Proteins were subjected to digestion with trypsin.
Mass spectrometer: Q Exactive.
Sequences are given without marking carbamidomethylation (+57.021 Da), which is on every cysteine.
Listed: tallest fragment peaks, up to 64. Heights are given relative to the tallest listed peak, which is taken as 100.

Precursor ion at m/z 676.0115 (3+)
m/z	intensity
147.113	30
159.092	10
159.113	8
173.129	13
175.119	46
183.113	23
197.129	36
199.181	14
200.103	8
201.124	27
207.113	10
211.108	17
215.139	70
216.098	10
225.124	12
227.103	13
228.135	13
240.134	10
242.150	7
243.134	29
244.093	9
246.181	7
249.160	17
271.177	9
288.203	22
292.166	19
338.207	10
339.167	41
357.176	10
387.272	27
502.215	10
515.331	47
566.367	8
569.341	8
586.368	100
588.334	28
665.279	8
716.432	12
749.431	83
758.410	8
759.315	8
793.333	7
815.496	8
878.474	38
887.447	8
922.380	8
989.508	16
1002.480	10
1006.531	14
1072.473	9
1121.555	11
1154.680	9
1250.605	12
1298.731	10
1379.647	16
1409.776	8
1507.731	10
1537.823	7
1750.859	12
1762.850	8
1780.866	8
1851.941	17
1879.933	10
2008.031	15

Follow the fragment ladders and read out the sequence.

Precursor record: m/z 676.0115 | charge 3+ | neutral mass 2025.013 Da.

From the C-terminus, the y series, with water plus one proton (19.018) as its origin:
y1 175.119: +156.101 = R
y2 288.203: +113.084 = L/I
y3 387.272: +99.069 = V
y4 515.331: +128.059 = Q
y5 586.368: +71.037 = A
y6 749.431: +163.063 = Y
y7 878.474: +129.043 = E
y8 1006.531: +128.057 = Q
y9 1121.555: +115.024 = D
y10 1250.605: +129.050 = E
y11 1379.647: +129.042 = E
y12 1507.731: +128.084 = K
Last y ion to MH+: 518.29 = residues not identified by this step

Putting the steps together: {518.29}KEEDQEYAQVLR. This is not a full sequence. Any L could be I.

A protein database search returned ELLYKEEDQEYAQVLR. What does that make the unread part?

ELLY weighs 518.274, for the gap of 518.29.
The peptide's calculated mass is 2025.005 Da.

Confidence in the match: 99%
Ions assigned: y1 175.12 | y2 288.20 | y3 387.27 | y4 515.33 | y5 586.37 | y6 749.43 | y7 878.47 | y8 1006.53 | y9 1121.56 | y10 1250.61 | y11 1379.65 | y12 1507.73 | b2 243.13 | y2-NH3 271.18 | y5-NH3 569.34 | y8-NH3 989.51 | y15-NH3 1879.93 | b2-H2O 225.12 | b3-H2O 338.21 | b6-H2O 758.41 | b7-H2O 887.45 | b8-H2O 1002.48 | a2 215.14 | int. AQ 200.10 | int. DQ-CO 216.10 | int. QV 228.14 | int. DQ 244.09 | int. YK 292.17 | int. KEED 502.22